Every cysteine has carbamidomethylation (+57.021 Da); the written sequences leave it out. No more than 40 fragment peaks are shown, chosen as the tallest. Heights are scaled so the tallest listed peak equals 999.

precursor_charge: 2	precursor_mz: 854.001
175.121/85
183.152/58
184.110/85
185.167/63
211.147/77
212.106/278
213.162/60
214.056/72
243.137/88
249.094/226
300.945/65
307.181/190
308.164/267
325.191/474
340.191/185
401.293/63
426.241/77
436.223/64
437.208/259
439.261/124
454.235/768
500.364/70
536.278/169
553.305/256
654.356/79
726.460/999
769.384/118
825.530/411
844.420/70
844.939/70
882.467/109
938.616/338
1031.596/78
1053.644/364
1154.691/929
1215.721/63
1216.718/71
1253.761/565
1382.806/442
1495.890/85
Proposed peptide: NPLEVTDLVPEVIIR 0.99
Modifications: none | Intensity explained: 92% | Backbone bonds with an ion: 11 of 14 | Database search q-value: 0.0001 | Protein match: 2-succinyl-5-enolpyruvyl-6-hydroxy-3-cyclohexene-1-carboxylate synthase (menD, A0AAW9JUB2) | Location: 278-292 | Protein's organism: Carnobacterium maltaromaticum | Observed mass: 1705.987 Da | Order not fixed by the main ion series: N1-P2, P10-E11
Ions assigned:
m/z 175.12: y1
m/z 183.15: PL-CO internal
m/z 184.11: a2
m/z 185.17: LV-CO internal
m/z 211.15: PL internal
m/z 212.11: b2
m/z 213.16: LV internal
m/z 243.14: LE internal
m/z 307.18: b3-H2O
m/z 308.16: b3-NH3
m/z 325.19: b3
m/z 340.19: PLE internal
m/z 401.29: y3
m/z 426.24: a4
m/z 436.22: b4-H2O
m/z 437.21: b4-NH3
m/z 439.26: PLEV internal
m/z 454.24: b4
m/z 500.36: y4
m/z 536.28: b5-NH3
m/z 553.31: b5
m/z 654.36: b6
m/z 726.46: y6
m/z 769.38: b7
m/z 825.53: y7
m/z 882.47: b8
m/z 938.62: y8
m/z 1053.64: y9
m/z 1154.69: y10
m/z 1253.76: y11
m/z 1382.81: y12
m/z 1495.89: y13

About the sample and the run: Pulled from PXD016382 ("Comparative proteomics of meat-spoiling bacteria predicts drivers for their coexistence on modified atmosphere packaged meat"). The sample: material: bacterial cells; medium: meat simulation medium; time: exponential growth phase. Peptides were produced with trypsin as the protease. Instrument and fragmentation method: Q Exactive HF-X, HCD.